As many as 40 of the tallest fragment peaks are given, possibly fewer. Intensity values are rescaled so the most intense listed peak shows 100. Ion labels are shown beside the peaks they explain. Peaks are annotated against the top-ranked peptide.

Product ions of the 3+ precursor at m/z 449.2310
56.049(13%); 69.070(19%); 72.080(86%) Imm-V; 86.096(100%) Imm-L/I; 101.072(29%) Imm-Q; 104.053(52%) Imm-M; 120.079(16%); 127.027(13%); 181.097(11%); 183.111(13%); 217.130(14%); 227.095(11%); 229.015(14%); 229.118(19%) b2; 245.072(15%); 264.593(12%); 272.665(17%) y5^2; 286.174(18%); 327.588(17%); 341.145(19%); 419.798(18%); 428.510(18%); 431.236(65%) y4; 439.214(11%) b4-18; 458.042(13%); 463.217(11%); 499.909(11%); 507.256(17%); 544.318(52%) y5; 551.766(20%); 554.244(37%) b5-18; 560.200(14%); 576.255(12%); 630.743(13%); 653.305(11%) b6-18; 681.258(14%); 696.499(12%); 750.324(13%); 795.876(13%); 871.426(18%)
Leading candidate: EVVEDVMLGQAR (confidence 0.90)
Mods: none
Chemical formula: C56H96N16O20S
Error: +0.3 ppm
Bond coverage: 3 of 11
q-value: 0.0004
From protein: D-beta-hydroxybutyrate dehydrogenase (bdhA, I3RBG9)
Stretches of unproven order: E1-V2, V3-M7, G9-R12

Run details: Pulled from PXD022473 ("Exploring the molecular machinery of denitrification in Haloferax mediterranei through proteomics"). This sample is of Haloferax mediterranei ATCC 33500 origin. Recorded for this sample: strain: R-4 (ATCC 33500); material: membrane fraction (detergent micelles); genotype: wild type; treatment: anaerobic with 50 mM nitrate (denitrifying); time: 6 days anaerobic incubation; medium: 20% salt water with 0.5% yeast extract; extract: Triton X-100 solubilised membrane proteins; method: reversed-phase peptide LC, positive ESI QTOF, Auto MS/MS. Protease: trypsin. Fragmentation technique: CID.